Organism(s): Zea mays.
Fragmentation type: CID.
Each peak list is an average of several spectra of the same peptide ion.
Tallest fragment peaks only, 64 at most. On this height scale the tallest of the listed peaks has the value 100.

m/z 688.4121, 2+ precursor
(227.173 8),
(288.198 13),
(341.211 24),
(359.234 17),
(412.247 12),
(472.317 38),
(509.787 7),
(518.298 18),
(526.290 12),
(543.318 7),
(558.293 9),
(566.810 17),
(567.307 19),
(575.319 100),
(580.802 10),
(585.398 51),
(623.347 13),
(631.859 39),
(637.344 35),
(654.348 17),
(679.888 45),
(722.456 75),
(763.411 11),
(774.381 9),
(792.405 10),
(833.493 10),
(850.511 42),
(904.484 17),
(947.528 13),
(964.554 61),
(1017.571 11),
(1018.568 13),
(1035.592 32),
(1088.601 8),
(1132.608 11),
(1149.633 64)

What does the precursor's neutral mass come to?
First m/z − 1.00728, then × 2: 1374.810 Da.

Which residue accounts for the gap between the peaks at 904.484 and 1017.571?
Subtraction gives 113.087, which matches the residue mass of leucine or isoleucine (L/I) (113.084).

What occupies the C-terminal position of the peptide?
That is arginine (R).

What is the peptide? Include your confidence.
#1 LINANQHLLALR (almost certain, 99%)

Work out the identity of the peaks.
* 288.20 = y2
* 359.23 = y3
* 472.32 = y4
* 585.40 = y5
* 722.46 = y6
* 850.51 = y7
* 964.55 = y8
* 1035.59 = y9
* 518.30 = y9++
* 1149.63 = y10
* 575.32 = y10++
* 631.86 = y11++
* 227.17 = b2
* 341.21 = b3
* 412.25 = b4
* 526.29 = b5
* 654.35 = b6
* 904.48 = b8
* 1017.57 = b9
* 1088.60 = b10
* 833.49 = y7-NH3
* 947.53 = y8-NH3
* 1018.57 = y9-NH3
* 509.79 = y9-NH3++
* 1132.61 = y10-NH3
* 566.81 = y10-NH3++
* 623.35 = y11-NH3++
* 774.38 = b7-NH3
* 679.89 = precursor-NH3++
* 567.31 = y10-NH3++ isotope

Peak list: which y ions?
y2, y3, y4, y5, y6, y7, y8, y9, y10 and y11.